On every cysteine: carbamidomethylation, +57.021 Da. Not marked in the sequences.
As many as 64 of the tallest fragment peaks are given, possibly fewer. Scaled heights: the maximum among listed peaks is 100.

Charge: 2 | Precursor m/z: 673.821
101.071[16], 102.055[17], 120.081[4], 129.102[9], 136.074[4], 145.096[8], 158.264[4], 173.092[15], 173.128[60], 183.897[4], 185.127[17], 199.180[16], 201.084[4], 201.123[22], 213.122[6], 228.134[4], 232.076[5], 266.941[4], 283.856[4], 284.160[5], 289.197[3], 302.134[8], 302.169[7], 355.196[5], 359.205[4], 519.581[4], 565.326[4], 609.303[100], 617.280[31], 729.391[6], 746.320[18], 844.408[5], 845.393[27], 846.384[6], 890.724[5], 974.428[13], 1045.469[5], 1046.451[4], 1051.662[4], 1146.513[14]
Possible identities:
#1 TVTAEVQ(+0.98)PQCGR 0.99
Theoretical neutral mass: 1345.6296 Da
Bonds covered: 6 of 11
Species: Homo sapiens
Observed mass: 1345.627 Da
Order not shown by the fragments: T1-V2, P8-R12
Peak annotations: imm(Q) (101.071), imm(E) (102.055), int(TA-CO) (145.096), int(TA) (173.092), a2+ (173.128), int(AE) (201.084), b2+ (201.123), b3-H2O+ (284.160), int(TAE) (302.134), b3+ (302.169), b4-H2O+ (355.196), y5+ (617.280), y6+ (746.320), y7+ (845.393), y8+ (974.428), y9+ (1045.469), y10+ (1146.513)

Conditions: The sample was prepared from Homo sapiens. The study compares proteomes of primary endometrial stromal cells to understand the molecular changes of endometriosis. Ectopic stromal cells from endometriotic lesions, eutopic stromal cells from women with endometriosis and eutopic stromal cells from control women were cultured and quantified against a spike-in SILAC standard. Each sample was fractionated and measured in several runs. Sample conditions: material: eutopic endometrial stromal cells; clinical group: control (no endometriosis); method: SILAC spike-in standard, Q Exactive LC-MS/MS. The proteins underwent trypsin digestion. Peptide fragmentation: HCD.